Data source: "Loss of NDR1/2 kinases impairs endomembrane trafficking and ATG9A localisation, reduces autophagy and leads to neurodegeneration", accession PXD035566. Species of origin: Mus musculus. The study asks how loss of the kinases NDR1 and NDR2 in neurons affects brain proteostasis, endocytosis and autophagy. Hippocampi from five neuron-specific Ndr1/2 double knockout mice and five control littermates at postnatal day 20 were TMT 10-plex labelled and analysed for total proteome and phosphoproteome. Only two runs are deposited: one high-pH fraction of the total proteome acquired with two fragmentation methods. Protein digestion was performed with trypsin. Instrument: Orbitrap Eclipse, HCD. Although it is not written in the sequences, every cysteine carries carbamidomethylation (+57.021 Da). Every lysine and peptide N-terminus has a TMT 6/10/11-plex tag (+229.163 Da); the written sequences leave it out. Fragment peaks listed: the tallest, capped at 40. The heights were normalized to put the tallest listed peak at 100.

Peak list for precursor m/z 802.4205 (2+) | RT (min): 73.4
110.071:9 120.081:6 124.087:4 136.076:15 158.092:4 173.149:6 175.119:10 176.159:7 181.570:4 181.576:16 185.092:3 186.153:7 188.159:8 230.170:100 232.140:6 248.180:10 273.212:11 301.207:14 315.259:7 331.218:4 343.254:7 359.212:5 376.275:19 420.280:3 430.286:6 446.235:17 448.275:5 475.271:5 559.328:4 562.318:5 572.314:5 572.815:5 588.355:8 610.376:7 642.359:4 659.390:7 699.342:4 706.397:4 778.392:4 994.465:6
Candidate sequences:
1) AFNSETDSFK (99%)
Modifications: only the fixed ones; Chemical formula: C66[13C]8H112N14[15N]2O23; Calculated monoisotopic mass: 1602.8295 Da; Precursor mass error: -1.9 ppm; Bonds covered: 6 of 9; Residues the ladder does not order: S4-E5, T6-D7, S8-F9
What each peak is: 120.081 (immonium F) | 230.170 (cleaved tag) | 273.212 (a1) | 301.207 (b1) | 376.275 (y1) | 420.280 (a2) | 448.275 (b2) | 562.318 (b3) | 610.376 (y3) | 778.392 (b5) | 994.465 (b7)